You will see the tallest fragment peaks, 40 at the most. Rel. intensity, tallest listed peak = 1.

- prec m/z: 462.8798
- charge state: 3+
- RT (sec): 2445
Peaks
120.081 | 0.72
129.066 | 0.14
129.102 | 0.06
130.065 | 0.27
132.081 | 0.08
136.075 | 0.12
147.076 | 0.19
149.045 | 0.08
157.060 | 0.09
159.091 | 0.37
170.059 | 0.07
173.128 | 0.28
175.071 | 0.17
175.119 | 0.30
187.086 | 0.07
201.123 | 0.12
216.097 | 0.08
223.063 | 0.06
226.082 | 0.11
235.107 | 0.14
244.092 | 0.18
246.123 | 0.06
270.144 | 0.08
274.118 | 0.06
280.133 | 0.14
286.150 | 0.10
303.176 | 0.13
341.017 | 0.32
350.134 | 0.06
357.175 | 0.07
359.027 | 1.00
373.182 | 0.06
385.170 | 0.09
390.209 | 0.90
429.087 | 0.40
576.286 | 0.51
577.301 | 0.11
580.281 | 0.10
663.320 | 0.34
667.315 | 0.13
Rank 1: SSSLSDFSWSQR
Match confidence: 99%
Not ruled out: nothing close
Cleavages seen: 6 of 11
From protein: Cytohesin-interacting protein (CYTIP, O60759)
Protein's organism: Homo sapiens
Peak assignments: 120.08 -> immonium F, 147.08 -> a_2, 157.06 -> b_2-H2O, 159.09 -> immonium W, 173.13 -> internal-SL-CO, 175.07 -> b_2, 175.12 -> y_1, 201.12 -> internal-SL, 216.10 -> internal-SQ, 235.11 -> internal-FS, 244.09 -> b_3-H2O, 246.12 -> internal-SW-CO, 274.12 -> internal-SW, 280.13 -> y_4-NH3^2, 286.15 -> y_2-NH3, 303.18 -> y_2, 350.13 -> internal-SDF, 357.18 -> b_4-H2O, 373.18 -> y_3-NH3, 390.21 -> y_3, 576.29 -> y_4, 663.32 -> y_5

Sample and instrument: Sample origin: Homo sapiens. Digested with trypsin. Which fragmentation method? HCD.